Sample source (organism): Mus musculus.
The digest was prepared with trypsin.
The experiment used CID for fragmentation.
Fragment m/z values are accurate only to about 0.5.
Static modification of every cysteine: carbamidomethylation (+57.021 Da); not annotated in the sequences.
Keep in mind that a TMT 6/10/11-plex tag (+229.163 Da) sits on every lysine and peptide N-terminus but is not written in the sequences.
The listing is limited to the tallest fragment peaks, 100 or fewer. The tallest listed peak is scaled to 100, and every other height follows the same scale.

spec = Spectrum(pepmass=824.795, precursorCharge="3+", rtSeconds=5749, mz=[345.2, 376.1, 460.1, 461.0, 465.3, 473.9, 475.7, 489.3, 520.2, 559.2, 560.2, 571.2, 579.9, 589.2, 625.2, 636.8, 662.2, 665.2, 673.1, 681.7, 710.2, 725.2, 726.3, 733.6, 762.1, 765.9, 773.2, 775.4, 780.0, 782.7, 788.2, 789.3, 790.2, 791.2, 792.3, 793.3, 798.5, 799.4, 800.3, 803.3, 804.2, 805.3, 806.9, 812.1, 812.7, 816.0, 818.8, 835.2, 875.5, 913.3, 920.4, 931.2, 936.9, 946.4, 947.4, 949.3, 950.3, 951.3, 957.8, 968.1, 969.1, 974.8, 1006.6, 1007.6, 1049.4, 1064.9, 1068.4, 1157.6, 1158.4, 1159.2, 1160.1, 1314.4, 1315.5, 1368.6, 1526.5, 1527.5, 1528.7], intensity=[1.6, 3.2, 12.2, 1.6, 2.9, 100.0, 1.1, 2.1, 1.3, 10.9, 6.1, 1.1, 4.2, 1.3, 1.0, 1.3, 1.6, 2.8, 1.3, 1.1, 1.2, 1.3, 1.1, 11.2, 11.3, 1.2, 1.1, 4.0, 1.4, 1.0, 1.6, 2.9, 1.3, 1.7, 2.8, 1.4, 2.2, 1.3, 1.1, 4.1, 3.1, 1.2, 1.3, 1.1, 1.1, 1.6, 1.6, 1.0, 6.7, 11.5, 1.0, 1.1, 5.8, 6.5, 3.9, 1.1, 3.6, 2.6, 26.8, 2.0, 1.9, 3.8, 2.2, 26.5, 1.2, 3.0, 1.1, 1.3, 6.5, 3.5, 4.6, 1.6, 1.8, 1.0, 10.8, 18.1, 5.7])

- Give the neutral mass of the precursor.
  The value is 2471.363 Da, the product of (m/z − 1.00728) and 3.

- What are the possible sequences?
  DDVPFFGPPLPDPAVFRK (very strong, 99%)

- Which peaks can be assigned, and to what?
  376.1 y1
946.4 y6
473.9 y6++
1158.4 y8
579.9 y8++
733.6 y11++
489.3 y11+++
762.1 y12++
957.8 y15++
1064.9 y17++
460.1 b2
559.2 b3
803.3 b5
950.3 b6
1526.5 b12
775.4 a5
1007.6 y16++ or b7
461.0 b2 isotope
947.4 y6 isotope
951.3 b6 isotope
1159.2 y8 isotope

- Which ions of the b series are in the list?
  b2, b3, b5, b6 and b12.

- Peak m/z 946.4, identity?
  The peak at m/z 946.4 comes from y6, that is, the last 6 residues (PAVFRK), charge 1+.

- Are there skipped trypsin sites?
  Number missed: 1, directly after R17.

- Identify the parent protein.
  Rap1 GTPase-activating protein 1 (Rap1gap, A2ALS5), residues 340 to 357.